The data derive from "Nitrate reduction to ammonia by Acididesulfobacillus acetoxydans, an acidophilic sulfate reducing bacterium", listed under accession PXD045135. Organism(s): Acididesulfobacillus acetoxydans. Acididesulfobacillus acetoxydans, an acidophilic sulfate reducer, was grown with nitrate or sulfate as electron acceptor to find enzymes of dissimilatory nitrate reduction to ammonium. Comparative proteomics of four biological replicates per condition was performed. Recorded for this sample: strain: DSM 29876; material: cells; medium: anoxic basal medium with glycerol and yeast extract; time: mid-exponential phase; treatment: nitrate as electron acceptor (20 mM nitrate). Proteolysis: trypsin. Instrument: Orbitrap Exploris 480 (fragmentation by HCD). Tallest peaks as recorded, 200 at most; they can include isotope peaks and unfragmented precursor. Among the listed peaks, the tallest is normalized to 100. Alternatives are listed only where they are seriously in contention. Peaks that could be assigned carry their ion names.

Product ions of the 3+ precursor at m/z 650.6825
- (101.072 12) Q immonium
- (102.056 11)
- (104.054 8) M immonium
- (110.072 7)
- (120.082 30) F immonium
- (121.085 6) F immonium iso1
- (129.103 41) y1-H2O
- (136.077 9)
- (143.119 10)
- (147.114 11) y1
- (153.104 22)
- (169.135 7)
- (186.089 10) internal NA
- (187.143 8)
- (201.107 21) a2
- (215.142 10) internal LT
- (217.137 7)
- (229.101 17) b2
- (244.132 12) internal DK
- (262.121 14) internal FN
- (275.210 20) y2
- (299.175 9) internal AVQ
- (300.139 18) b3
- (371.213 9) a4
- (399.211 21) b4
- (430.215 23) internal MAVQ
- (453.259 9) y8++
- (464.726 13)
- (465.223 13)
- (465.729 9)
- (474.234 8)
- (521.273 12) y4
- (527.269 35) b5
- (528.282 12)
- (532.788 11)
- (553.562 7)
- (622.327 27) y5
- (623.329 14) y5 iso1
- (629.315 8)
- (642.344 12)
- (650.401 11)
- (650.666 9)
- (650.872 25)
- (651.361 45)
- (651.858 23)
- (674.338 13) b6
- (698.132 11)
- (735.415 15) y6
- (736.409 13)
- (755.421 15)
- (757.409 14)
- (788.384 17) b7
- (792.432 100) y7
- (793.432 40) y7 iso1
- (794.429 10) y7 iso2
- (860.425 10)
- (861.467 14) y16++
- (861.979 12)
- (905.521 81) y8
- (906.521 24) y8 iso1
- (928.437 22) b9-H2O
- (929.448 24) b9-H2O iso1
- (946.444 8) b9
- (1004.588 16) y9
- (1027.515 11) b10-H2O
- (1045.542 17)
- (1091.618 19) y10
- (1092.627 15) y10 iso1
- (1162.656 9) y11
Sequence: PMAVQFNASVIGLTMDKK (0.99)
Mods: none
Mass error: +7.3 ppm
Explained intensity: 69%
Bond coverage: 15 of 17
Taxon: Acididesulfobacillus acetoxydans
Measured neutral mass: 1949.026 Da
Residues the ladder does not order: P1-M2, M15-D16